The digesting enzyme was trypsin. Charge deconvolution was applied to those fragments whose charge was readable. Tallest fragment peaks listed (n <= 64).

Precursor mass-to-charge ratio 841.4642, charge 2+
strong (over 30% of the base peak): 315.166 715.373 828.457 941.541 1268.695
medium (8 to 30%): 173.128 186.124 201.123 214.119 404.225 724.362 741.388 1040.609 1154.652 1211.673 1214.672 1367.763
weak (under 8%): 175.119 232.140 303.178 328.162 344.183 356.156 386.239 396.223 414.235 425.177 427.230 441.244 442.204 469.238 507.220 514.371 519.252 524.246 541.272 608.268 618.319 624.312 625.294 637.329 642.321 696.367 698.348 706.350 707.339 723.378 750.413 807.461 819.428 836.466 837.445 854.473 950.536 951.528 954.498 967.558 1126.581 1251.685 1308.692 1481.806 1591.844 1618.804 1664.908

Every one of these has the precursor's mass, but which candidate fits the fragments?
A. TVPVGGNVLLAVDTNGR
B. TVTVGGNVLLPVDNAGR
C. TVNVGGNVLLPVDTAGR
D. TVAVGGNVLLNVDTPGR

The answer is C. Match counts for b and y ions: 4 for A, 5 for B, 22 for C and 4 for D.

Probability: 0.99
Peak labels:
ion	m/z
a(2)+	173.128
y(1)+	175.119
internal-VN-CO	186.124
b(2)+	201.123
internal-VN	214.119
y(2)+	232.140
y(3)+	303.178
b(3)+	315.166
internal-NVGG	328.162
a(4)+	386.239
b(4)-H2O+	396.223
y(4)+	404.225
b(4)+	414.235
y(5)+	519.252
y(6)+	618.319
b(7)-H2O+	624.312
b(7)-NH3+	625.294
b(7)+	642.321
y(7)-NH3+	698.348
y(7)+	715.373
b(8)-H2O+	723.378
b(8)-NH3+	724.362
b(8)+	741.388
y(8)+	828.457
b(9)-H2O+	836.466
b(9)-NH3+	837.445
b(9)+	854.473
y(9)+	941.541
b(10)-NH3+	950.536
b(10)+	967.558
y(10)+	1040.609
y(11)+	1154.652
y(12)+	1211.673
y(13)+	1268.695
y(14)+	1367.763
y(15)+	1481.806